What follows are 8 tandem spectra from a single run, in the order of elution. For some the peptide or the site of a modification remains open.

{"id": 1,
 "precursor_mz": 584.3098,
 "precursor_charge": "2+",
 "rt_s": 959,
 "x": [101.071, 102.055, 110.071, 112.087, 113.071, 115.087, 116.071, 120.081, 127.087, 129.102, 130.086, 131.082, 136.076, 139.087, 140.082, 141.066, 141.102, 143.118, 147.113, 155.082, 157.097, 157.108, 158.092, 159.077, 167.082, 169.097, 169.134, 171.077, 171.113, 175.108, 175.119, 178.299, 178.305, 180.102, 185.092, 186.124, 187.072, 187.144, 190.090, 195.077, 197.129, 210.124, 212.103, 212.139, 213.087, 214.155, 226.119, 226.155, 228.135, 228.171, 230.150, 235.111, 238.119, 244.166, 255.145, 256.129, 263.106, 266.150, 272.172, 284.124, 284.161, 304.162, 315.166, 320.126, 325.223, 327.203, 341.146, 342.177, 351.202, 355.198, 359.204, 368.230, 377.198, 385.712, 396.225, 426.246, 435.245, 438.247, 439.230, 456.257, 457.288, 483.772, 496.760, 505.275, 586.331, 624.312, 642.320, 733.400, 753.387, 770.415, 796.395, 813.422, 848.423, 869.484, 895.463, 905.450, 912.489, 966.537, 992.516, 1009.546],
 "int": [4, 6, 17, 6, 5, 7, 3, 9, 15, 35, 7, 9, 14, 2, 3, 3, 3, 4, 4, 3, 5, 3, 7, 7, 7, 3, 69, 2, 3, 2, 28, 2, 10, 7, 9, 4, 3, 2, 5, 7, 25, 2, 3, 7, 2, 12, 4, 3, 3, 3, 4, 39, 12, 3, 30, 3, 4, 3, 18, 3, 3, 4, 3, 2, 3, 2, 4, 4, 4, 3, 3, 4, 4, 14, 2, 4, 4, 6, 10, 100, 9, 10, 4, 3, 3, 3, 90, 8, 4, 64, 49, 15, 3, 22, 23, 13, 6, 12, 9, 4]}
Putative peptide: ASPVK[Carbamyl]GEPSPR (0.75); or another sequence or form (0.25)
Peaks accounted for:
y1: 175.119
y2: 272.172
y3: 359.204
y4: 456.257
y6: 642.320
y7: 813.422
y8: 912.489
y9: 1009.546
y9++: 505.275
b2: 159.077
b3: 256.129
b4: 355.198
y1-H2O: 157.108
y1-NH3: 158.092
y2-NH3: 255.145
y3-NH3: 342.177
y4-H2O: 438.247
y4-NH3: 439.230
y6-H2O: 624.312
y7-NH3: 796.395
y8-NH3: 895.463
y9-NH3: 992.516
y9-NH3++: 496.760
b2-H2O: 141.066
b3-H2O: 238.119
a2: 131.082
a3: 228.135
a4: 327.203
internal SP-CO: 157.097
internal SP-H2O: 167.082
internal PV-CO: 169.134
internal SP: 185.092
internal GE: 187.072
internal PV: 197.129
internal SPV-H2O: 266.150
internal GEP: 284.124
internal SPV: 284.161
internal PVK[Carbamyl]: 368.230
immonium E: 102.055
immonium R-NH3: 112.087

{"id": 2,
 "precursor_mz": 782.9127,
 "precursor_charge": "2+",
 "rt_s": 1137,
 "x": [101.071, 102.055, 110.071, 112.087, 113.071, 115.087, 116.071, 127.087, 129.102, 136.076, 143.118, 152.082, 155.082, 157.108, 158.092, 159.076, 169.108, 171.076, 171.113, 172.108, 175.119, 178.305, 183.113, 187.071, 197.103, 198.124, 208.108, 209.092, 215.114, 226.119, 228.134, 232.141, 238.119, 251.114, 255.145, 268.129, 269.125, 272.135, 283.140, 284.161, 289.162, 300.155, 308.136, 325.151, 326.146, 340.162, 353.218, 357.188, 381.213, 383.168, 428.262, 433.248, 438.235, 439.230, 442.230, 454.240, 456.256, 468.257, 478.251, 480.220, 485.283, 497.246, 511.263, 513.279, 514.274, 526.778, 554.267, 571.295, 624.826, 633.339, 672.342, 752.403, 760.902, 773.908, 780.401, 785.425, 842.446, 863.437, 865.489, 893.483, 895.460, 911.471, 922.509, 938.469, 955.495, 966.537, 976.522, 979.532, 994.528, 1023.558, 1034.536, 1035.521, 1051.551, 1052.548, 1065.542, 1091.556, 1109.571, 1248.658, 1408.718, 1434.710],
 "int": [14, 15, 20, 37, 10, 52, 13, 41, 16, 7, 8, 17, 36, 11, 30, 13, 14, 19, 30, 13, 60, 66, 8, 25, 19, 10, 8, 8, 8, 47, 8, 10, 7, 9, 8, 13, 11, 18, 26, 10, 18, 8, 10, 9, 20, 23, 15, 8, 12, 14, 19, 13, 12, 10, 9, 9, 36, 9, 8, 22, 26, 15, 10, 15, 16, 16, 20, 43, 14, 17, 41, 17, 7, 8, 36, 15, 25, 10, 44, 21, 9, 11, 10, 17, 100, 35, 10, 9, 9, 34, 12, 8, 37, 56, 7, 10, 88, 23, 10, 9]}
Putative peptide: IGERGPP[Oxidation]GLTGPQGGR (0.90)
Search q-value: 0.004
Organism: Scylla paramamosain
Peaks accounted for:
y1: 175.119
y2: 232.141
y3: 289.162
y5: 514.274
y6: 571.295
y7: 672.342
y8: 785.425
y9: 842.446
y10: 955.495
y10++: 478.251
y11: 1052.548
y11++: 526.778
y12: 1109.571
y13++: 633.339
b2: 171.113
b3: 300.155
b4: 456.256
b5: 513.279
b8: 780.401
b9: 893.483
b10: 994.528
b11: 1051.551
y1-H2O: 157.108
y1-NH3: 158.092
y2-NH3: 215.114
y3-NH3: 272.135
y5-NH3: 497.246
y6-NH3: 554.267
y10-NH3: 938.469
y11-NH3: 1035.521
y12-H2O: 1091.556
y13-NH3++: 624.826
y15-NH3: 1434.710
b4-NH3: 439.230
b10-H2O: 976.522
a2: 143.118
a4: 428.262
a5: 485.283
a8: 752.403
a9: 865.489
a10: 966.537
a11: 1023.558
parent-H2O++: 773.908
internal GP-CO: 127.087
internal GP: 155.082
internal TG: 159.076
internal P[Oxidation]G: 171.076
internal GE: 187.071
internal PQ-CO: 198.124
internal PQ: 226.119
internal GPP[Oxidation]: 268.129
internal GPQ: 283.140
internal P[Oxidation]GL: 284.161
internal GPP[Oxidation]G: 325.151
internal GPQG: 340.162
internal PP[Oxidation]GL: 381.213
internal P[Oxidation]GLTG: 442.230
immonium Q: 101.071
immonium E: 102.055
immonium R-NH3: 112.087

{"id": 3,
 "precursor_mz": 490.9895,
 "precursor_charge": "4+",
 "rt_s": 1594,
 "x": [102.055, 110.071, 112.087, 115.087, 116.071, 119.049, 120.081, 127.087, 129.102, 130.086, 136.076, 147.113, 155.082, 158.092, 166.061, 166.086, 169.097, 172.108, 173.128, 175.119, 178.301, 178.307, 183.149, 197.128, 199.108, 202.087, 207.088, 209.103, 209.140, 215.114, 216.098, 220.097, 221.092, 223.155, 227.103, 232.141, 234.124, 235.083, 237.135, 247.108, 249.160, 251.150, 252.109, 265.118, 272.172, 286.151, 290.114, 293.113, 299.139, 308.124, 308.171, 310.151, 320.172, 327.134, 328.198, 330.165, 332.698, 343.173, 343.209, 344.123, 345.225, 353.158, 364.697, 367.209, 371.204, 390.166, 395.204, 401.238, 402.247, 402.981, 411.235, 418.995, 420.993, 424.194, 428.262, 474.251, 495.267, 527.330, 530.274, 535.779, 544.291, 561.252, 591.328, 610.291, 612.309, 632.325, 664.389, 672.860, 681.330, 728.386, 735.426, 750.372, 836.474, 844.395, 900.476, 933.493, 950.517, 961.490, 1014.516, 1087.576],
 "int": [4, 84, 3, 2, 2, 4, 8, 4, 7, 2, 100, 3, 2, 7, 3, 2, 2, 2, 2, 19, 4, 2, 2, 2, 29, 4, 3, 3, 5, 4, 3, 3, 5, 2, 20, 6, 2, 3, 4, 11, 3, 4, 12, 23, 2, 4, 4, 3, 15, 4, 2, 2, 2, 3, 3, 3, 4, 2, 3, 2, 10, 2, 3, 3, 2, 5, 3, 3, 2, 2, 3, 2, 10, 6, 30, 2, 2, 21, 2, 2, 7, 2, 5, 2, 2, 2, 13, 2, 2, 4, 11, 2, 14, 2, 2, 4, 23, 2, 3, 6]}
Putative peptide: PEYYGSLHNTAHVM[Oxidation]LGR (0.99)
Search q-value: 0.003
Peaks accounted for:
y1: 175.119
y2: 232.141
y3: 345.225
y5: 591.328
y6: 728.386
y6++: 364.697
y8: 900.476
y9: 1014.516
b2: 227.103
b3: 390.166
y1-NH3: 158.092
y2-NH3: 215.114
y3-NH3: 328.198
y4-CH4SO: 428.262
y4-H2O: 474.251
y5-CH4SO: 527.330
y6-CH4SO: 664.389
y6-CH4SO++: 332.698
y7-CH4SO: 735.426
y8-CH4SO: 836.474
y9-CH4SO: 950.517
y10-CH4SO: 1087.576
a2: 199.108
internal AH: 209.103
internal HV-CO: 209.140
internal NT: 216.098
internal YG: 221.092
internal LH-CO: 223.155
internal HV: 237.135
internal LH: 251.150
internal HN: 252.109
internal EY-CO: 265.118
internal YGS-H2O: 290.114
internal EY: 293.113
internal YY-CO: 299.139
internal YGS: 308.124
internal AHV: 308.171
internal TAH: 310.151
internal YY: 327.134
internal HNT: 353.158
internal GSLH: 395.204
internal HNTA: 424.194
immonium E: 102.055
immonium H: 110.071
immonium R-NH3: 112.087
immonium Y: 136.076

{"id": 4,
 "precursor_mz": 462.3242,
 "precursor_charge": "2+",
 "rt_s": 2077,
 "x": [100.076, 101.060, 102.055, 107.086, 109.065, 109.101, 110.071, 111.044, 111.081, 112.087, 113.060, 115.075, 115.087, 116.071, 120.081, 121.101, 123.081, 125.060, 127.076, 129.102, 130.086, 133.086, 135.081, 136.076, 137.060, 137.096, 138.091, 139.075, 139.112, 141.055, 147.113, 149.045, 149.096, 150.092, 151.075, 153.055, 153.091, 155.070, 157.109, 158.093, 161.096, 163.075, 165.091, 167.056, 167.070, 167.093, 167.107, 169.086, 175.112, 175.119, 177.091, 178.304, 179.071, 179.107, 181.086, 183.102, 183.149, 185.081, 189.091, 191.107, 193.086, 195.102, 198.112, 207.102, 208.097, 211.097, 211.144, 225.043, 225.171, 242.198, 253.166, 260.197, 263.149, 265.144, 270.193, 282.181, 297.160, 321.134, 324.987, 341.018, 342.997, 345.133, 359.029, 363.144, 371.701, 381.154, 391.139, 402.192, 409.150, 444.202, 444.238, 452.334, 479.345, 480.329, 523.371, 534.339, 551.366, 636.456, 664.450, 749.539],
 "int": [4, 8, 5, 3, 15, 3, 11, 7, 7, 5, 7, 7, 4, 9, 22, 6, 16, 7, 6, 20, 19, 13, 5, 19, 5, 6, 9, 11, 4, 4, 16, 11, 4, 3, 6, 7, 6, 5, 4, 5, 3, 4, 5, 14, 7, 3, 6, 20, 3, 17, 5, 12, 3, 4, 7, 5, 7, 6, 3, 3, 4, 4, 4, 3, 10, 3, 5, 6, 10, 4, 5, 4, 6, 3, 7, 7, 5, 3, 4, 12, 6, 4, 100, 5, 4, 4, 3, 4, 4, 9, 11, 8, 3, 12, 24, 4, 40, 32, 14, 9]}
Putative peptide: RIPIALLK (0.75); or another sequence or form (0.25)
Peaks accounted for:
y1: 147.113
y2: 260.197
b2: 270.193
b4: 480.329
b5: 551.366
b6: 664.450
y1-H2O: 129.102
y1-NH3: 130.086
b2-NH3: 253.166
b5-NH3: 534.339
a2: 242.198
a4: 452.334
a5: 523.371
a6: 636.456
immonium R-NH3: 112.087

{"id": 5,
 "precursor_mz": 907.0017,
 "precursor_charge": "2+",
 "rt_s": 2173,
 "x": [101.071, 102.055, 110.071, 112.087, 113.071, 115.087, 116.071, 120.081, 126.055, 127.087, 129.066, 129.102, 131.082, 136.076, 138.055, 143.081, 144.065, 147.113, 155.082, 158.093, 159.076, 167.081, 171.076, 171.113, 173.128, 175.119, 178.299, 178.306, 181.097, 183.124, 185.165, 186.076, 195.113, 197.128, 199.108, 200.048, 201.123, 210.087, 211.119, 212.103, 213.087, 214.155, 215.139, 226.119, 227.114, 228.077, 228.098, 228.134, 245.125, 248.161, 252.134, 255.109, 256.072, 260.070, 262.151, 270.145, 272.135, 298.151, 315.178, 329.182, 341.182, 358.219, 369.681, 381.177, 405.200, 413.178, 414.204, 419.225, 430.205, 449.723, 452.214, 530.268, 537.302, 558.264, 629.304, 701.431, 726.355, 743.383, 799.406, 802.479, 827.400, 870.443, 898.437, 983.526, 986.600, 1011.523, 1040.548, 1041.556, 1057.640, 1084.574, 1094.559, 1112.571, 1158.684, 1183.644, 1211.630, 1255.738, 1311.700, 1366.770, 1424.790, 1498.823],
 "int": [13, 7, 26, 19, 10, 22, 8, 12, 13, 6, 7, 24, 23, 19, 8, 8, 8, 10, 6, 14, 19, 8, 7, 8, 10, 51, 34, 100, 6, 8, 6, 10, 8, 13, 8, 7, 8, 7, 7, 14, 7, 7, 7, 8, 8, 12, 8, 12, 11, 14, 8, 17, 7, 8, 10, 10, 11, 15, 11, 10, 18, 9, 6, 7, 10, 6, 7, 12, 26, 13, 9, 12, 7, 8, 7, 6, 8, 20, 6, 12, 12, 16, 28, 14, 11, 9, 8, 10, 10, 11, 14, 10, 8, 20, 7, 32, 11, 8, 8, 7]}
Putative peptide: SARDQPTAAITVQIVSR (0.99)
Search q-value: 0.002
Organism: Scylla paramamosain
Peaks accounted for:
y1: 175.119
y2: 262.151
y6: 701.431
y7: 802.479
y9: 986.600
y10: 1057.640
y11: 1158.684
y12: 1255.738
y14: 1498.823
b2: 159.076
b3: 315.178
b4: 430.205
b5: 558.264
b8: 827.400
b8++: 414.204
b9: 898.437
b9++: 449.723
b10: 1011.523
b11: 1112.571
b12: 1211.630
y1-NH3: 158.093
y2-NH3: 245.125
y13-NH3: 1366.770
b3-NH3: 298.151
b4-NH3: 413.178
b8-H2O++: 405.200
b11-H2O: 1094.559
a2: 131.082
a5: 530.268
a8: 799.406
a9: 870.443
a10: 983.526
a11: 1084.574
a12: 1183.644
internal PTA-H2O: 252.134
internal PTA: 270.145
internal TVQ: 329.182
internal PTAA: 341.182
immonium Q: 101.071
immonium R-NH3: 112.087

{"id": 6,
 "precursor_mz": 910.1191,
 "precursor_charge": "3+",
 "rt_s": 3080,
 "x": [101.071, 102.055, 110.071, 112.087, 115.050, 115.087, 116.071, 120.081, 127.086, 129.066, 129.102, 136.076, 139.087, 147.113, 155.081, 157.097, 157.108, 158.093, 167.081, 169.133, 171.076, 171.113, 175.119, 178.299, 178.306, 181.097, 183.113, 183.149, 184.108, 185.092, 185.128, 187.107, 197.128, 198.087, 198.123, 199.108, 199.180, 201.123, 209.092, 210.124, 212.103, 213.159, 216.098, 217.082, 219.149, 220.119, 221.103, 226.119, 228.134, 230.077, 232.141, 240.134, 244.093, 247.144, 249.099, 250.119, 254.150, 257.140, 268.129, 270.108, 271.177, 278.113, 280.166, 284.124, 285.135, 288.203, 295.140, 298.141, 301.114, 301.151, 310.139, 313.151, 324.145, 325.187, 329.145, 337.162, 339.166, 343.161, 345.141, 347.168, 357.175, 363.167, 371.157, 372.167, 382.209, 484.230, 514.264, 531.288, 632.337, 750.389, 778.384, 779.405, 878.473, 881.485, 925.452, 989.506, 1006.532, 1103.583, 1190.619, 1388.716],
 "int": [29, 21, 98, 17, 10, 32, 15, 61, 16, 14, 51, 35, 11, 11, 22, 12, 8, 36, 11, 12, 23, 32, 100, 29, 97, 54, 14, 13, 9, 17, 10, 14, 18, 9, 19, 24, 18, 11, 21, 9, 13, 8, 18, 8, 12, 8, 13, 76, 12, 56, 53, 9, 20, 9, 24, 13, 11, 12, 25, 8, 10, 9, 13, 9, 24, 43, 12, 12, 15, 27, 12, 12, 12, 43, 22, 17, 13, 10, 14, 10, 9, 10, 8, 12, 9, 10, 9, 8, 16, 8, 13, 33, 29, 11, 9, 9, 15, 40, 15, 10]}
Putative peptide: GGDVIAQHFSPTEPTSPQVFTNEIR picked at isotope +1 (0.99)
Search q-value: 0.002
Organism: Scylla paramamosain
Peaks accounted for:
y1: 175.119
y2: 288.203
y4: 531.288
y5: 632.337
y6: 779.405
y7: 878.473
y8: 1006.532
y9: 1103.583
y10: 1190.619
y12: 1388.716
b2: 115.050
b3: 230.077
b4: 329.145
b8: 778.384
b9: 925.452
y1-H2O: 157.108
y1-NH3: 158.093
y2-NH3: 271.177
y4-NH3: 514.264
y4-H2O++: 257.140
y8-NH3: 989.506
a4: 301.151
a8: 750.389
internal SPQ-H2O: 295.140
internal SPQ: 313.151
internal PQV: 325.187
internal AQH: 337.162
internal NEI-H2O: 339.166
internal TNE: 345.141
internal NEI: 357.175
internal FTN: 363.167
internal HFS: 372.167
internal AQHF: 484.230
immonium Q: 101.071
immonium E: 102.055
immonium H: 110.071
immonium R-NH3: 112.087
immonium F: 120.081

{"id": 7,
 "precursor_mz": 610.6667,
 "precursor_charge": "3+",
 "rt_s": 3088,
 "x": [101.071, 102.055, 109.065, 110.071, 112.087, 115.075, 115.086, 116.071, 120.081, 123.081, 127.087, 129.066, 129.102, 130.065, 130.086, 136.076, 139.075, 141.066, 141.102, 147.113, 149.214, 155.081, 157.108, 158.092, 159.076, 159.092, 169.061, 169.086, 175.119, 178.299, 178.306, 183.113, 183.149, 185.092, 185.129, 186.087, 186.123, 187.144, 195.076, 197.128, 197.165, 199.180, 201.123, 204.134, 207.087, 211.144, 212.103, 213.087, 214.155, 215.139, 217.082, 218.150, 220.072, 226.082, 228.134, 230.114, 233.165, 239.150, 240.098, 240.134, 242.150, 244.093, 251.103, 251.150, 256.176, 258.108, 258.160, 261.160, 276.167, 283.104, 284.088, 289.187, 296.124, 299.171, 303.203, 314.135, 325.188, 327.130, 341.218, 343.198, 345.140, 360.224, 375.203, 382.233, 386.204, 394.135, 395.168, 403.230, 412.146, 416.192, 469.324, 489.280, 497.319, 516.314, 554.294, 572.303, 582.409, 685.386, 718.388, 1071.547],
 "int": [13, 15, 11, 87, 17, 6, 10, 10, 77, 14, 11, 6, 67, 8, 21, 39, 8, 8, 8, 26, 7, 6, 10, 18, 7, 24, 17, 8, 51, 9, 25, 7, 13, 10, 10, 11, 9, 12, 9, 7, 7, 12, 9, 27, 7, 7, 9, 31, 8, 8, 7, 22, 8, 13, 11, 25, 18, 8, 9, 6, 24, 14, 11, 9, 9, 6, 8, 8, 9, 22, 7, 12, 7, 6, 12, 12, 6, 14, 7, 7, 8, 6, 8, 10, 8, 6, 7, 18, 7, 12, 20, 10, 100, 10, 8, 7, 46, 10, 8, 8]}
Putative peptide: KVDQTLPDTITQWVGK picked at isotope +1 (0.90)
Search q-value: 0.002
Organism: Scylla paramamosain
Peaks accounted for:
y1: 147.113
y2: 204.134
y3: 303.203
y4: 489.280
y6: 718.388
b3: 343.198
b5: 572.303
b6: 685.386
y1-H2O: 129.102
y1-NH3: 130.086
y2-H2O: 186.123
b2-NH3: 211.144
b3-H2O: 325.188
b5-H2O: 554.294
immonium Q: 101.071
immonium W: 159.092

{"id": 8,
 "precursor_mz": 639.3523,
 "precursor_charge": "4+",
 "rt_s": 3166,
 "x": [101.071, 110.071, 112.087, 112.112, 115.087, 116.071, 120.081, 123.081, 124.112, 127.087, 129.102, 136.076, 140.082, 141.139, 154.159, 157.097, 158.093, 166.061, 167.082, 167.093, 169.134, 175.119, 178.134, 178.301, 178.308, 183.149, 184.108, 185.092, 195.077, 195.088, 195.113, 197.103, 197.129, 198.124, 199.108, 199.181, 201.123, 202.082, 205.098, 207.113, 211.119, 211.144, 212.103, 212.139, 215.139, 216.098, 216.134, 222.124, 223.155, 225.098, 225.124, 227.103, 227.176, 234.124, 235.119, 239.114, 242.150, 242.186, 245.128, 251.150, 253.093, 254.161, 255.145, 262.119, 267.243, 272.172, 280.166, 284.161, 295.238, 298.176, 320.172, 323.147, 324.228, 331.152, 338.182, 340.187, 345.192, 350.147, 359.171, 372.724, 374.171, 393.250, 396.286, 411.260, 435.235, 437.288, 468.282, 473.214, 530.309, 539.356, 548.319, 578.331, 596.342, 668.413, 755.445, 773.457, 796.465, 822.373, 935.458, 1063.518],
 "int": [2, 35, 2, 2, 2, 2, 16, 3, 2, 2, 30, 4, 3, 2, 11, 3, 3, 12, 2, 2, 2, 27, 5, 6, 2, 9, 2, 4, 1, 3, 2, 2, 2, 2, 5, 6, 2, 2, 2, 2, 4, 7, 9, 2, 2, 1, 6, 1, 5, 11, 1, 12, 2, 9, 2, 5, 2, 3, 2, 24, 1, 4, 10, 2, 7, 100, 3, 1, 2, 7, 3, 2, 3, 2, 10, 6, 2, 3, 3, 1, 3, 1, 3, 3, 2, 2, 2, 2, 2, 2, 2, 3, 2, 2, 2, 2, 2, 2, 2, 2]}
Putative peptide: IHSPILSKFPELKQLSNSFDPR picked at isotope +1 (0.90)
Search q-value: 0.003
Peaks accounted for:
y1: 175.119
y2: 272.172
y7: 822.373
y8: 935.458
y9: 1063.518
b2: 251.150
b3: 338.182
b4: 435.235
b5: 548.319
y1-NH3: 158.093
y2-H2O: 254.161
y2-NH3: 255.145
y6-H2O++: 359.171
b3-H2O: 320.172
b5-H2O: 530.309
a2: 223.155
internal SP-CO: 157.097
internal SP-H2O: 167.082
internal PI-CO: 183.149
internal SP: 185.092
internal HS-CO: 197.103
internal SK-H2O: 198.124
internal PE-CO: 199.108
internal IL-CO: 199.181
internal LS: 201.123
internal SN: 202.082
internal PI: 211.144
internal SK: 216.134
internal HS: 225.098
internal PE: 227.103
internal IL: 227.176
internal QL: 242.150
internal LK: 242.186
internal FP: 245.128
internal SPI-H2O: 280.166
internal SPI: 298.176
internal PIL: 324.228
internal PEL: 340.187
internal FPE: 374.171
internal SPIL: 411.260
internal PELK: 468.282
internal PILSK: 539.356
internal PELKQ: 596.342
immonium Q: 101.071
immonium H: 110.071
immonium R-NH3: 112.087
immonium F: 120.081

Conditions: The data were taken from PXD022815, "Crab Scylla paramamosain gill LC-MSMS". organism=Scylla paramamosain. Gill proteins extracted with 8 M urea and sonication, cleaned up, separated by SDS-PAGE in five fractions, in-gel trypsin digestion, fractions pooled; C18 nanoLC with 194 min gradient on Orbitrap Fusion Lumos, DDA HCD; MaxQuant LFQ. Proteins were proteolysed with trypsin. Run on Orbitrap Fusion Lumos, fragmented with HCD.